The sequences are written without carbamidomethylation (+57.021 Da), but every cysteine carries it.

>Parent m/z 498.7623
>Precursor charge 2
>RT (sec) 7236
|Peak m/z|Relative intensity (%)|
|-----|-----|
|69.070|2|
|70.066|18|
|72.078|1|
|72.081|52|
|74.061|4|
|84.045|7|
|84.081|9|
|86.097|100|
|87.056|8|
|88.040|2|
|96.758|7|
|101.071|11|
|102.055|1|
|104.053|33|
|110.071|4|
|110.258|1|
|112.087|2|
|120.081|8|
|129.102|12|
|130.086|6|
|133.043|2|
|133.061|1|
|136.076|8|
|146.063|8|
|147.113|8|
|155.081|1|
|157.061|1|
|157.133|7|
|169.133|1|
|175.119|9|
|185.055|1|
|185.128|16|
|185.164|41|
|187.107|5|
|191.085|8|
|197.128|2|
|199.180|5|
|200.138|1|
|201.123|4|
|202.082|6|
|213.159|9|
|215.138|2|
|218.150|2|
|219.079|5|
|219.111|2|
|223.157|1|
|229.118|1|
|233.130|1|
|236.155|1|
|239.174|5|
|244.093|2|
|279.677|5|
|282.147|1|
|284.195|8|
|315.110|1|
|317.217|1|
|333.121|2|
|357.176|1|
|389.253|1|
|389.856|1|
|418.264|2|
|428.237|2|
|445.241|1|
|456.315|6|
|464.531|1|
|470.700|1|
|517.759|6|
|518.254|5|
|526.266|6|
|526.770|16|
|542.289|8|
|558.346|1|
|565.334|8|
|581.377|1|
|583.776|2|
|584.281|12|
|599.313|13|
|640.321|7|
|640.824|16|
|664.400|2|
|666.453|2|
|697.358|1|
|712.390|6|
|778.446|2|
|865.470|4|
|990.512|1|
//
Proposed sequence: MSNVFTVAK [99%]
Matched intensity: 30%
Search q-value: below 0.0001
Stretches of unproven order: none
Annotation:
immonium V 72.08
immonium M 104.05
y1-H2O 129.10
immonium K-NH3 84.08
a2 191.09
immonium N 87.06
y5 565.33
immonium F 120.08
y1 147.11
y1-NH3 130.09
b2 219.08
y8 865.47
immonium T 74.06
y2-NH3 201.12
y4 418.26
y7 778.45
b3 333.12
y6 664.40
y2 218.15
y2-H2O 200.14
b3-H2O 315.11
y3 317.22

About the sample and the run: Derived from Trichoplax sp. H2. enzyme=trypsin. Instrument: Q Exactive; fragmentation: HCD.